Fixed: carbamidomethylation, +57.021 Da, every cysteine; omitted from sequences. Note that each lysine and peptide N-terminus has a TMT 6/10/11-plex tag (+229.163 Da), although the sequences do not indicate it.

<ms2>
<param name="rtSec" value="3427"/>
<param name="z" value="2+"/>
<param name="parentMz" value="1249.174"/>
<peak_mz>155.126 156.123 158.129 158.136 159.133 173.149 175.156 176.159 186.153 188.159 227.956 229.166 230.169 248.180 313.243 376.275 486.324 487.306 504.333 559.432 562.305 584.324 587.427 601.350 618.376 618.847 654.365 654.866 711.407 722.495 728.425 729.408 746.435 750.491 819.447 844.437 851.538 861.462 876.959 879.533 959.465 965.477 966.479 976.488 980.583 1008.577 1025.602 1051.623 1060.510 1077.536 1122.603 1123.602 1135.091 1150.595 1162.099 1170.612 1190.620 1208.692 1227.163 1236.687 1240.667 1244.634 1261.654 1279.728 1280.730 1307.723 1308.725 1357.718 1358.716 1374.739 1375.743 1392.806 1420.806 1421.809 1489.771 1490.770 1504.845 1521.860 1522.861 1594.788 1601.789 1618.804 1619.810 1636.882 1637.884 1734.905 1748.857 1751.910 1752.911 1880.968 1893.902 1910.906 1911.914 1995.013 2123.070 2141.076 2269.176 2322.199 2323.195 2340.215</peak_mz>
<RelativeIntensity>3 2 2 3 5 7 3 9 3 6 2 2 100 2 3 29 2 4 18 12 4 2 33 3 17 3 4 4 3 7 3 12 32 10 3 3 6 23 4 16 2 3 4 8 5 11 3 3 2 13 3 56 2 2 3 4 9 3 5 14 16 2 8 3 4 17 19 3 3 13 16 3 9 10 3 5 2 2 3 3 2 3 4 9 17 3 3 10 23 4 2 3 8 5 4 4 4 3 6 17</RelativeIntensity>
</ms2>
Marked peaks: whole tag at 230.169, y1 at 376.275, y2-H2O at 486.324, y2-NH3 at 487.306, y2 at 504.333, a1 at 559.432, b1 at 587.427, y3-NH3 at 601.350, y3 at 618.376, b7(2+) at 654.365, b7(2+) iso1 at 654.866, a2 at 722.495, y4-H2O at 728.425, y4-NH3 at 729.408, y4 at 746.435, b2 at 750.491, y5-NH3 at 844.437, a3 at 851.538, y5 at 861.462, b3 at 879.533, y6-NH3 at 959.465, y6 at 976.488, a4 at 980.583, b4 at 1008.577, y7-NH3 at 1060.510, y7 at 1077.536, b5 at 1123.602, y8 at 1190.620, a6 at 1208.692, b6 at 1236.687, p-NH3(2+) at 1240.667, y9-NH3 at 1244.634, y9 at 1261.654, a7 at 1279.728, a7 iso1 at 1280.730, b7 at 1307.723, b7 iso1 at 1308.725, y10-NH3 at 1357.718, y10-NH3 iso1 at 1358.716, y10 at 1374.739, y10 iso1 at 1375.743, a8 at 1392.806, b8 at 1420.806, b8 iso1 at 1421.809, y11 at 1489.771, y11 iso1 at 1490.770, b9 at 1521.860, b9 iso1 at 1522.861, y12-NH3 at 1601.789, y12 at 1618.804, y12 iso1 at 1619.810, b10 at 1636.882, b10 iso1 at 1637.884, b11 at 1751.910, y14-NH3 at 1893.902, y14 at 1910.906
Proposed sequence: KYEEDLALTDDQNQK (firm)
Chemical formula: C100[13C]12H180N23[15N]3O37
Calculated mass: 2496.3316 Da
Intensity explained: 77%
Cleavages seen: 14 of 14
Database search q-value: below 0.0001
Precursor neutral mass: 2496.333 Da
Order taken from the database: none

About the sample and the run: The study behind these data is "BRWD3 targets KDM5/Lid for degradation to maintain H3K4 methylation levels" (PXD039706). The sample was taken from Drosophila melanogaster. The sample: material: embryos; time: 18-24 h after egg laying; extract: anti-HA immunoprecipitation; mixed conditions: BRWD3-HA IP and Oregon-R control IP, 3 replicates each. The proteins had been digested by trypsin. Fragmentation: HCD; instrument: Orbitrap Fusion.